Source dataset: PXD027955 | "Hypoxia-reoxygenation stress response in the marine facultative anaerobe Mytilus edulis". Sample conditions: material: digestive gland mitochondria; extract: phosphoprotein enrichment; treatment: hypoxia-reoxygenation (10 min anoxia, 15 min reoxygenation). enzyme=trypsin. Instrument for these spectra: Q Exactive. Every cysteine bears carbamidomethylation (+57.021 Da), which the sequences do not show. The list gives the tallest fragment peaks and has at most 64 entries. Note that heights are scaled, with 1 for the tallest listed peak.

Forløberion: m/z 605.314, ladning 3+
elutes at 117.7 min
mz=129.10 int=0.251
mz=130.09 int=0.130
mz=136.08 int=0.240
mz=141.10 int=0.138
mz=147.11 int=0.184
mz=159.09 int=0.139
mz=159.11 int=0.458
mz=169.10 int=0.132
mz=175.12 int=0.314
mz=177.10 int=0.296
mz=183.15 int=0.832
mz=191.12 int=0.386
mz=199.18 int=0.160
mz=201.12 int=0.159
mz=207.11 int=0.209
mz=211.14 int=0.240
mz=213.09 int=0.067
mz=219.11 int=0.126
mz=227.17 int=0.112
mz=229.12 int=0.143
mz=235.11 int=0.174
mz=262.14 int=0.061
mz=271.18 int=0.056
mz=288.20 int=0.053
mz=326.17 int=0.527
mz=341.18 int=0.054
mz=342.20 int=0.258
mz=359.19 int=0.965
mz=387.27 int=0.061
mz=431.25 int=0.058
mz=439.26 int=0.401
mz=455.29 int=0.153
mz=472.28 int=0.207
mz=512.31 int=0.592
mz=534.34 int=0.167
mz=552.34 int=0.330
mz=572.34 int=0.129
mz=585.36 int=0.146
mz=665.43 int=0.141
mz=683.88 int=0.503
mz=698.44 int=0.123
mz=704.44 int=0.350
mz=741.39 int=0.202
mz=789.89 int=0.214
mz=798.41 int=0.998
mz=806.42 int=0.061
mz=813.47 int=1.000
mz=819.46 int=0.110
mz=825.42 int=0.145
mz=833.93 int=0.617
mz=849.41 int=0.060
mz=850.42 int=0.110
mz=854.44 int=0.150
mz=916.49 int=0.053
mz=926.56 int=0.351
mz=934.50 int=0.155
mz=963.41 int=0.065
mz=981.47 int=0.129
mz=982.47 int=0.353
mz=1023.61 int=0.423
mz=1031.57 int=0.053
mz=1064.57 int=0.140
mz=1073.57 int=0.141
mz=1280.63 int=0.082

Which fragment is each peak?
y(1) 175.12 | y(2) 288.20 | y(3) 387.27 | y(4) 534.34 | y(6) 704.44 | y(7) 819.46 | y(8) 934.50 | y(11)^2+ 683.88 | y(12)^2+ 741.39 | y(13)^2+ 798.41 | y(14)^2+ 833.93 | b(2) 219.11 | y(2)-NH3 271.18 | y(8)-H2O 916.49 | y(9)-NH3 1073.57 | y(13)-NH3^2+ 789.89 | y(14)-NH3^2+ 825.42 | a(2) 191.12 | immonium Y 136.08

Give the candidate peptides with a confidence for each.
1. FANDYLRDDGLFVLR: secure
Probably co-isolated: SVPIDLLLPDK/2 at m/z 605.36, with y(1) 147.11 | y(2) 262.14 | y(3) 359.19 | y(4) 472.28 | y(5) 585.36 | y(6) 698.44 | y(7) 813.47 | y(8) 926.56 | y(9) 1023.61